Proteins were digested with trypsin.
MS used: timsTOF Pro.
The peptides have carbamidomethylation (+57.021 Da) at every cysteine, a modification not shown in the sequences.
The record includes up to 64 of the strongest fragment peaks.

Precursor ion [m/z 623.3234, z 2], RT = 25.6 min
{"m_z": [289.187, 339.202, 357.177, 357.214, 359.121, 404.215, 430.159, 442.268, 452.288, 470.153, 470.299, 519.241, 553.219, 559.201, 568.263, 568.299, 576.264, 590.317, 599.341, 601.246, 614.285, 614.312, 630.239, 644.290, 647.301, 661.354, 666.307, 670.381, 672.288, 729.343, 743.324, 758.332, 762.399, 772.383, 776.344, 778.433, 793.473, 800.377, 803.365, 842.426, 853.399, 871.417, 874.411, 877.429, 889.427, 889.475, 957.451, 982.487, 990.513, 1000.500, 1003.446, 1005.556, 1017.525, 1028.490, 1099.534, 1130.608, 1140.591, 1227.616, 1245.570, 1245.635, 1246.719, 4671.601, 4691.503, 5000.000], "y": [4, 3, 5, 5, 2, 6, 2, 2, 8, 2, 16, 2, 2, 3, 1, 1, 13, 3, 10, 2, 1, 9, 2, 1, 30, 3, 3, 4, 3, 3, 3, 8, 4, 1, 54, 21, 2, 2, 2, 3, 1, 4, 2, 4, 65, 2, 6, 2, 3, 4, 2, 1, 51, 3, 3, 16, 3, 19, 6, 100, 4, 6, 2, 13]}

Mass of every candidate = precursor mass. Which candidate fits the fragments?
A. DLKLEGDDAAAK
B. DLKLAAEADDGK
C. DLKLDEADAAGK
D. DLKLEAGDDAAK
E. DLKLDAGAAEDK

D
Per candidate, the matched b and y ions number 12 for A, 7 for B, 7 for C, 17 for D and 7 for E.

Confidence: 99%
Assigned peaks: y3 = 289.19; b3-H2O = 339.20; b3 = 357.21; AGDD internal = 359.12; y4 = 404.22; KLEA internal = 442.27; b4-H2O = 452.29; b4 = 470.30; y5 = 519.24; y6 = 576.26; b5 = 599.34; prec-H2O++ = 614.31; y7 = 647.30; b6 = 670.38; y8-H2O = 758.33; y8 = 776.34; b8 = 842.43; y9-H2O = 871.42; y9 = 889.43; b9 = 957.45; y10-NH3 = 1000.50; y10 = 1017.53; b10 = 1028.49; b11 = 1099.53; y11 = 1130.61; prec = 1245.64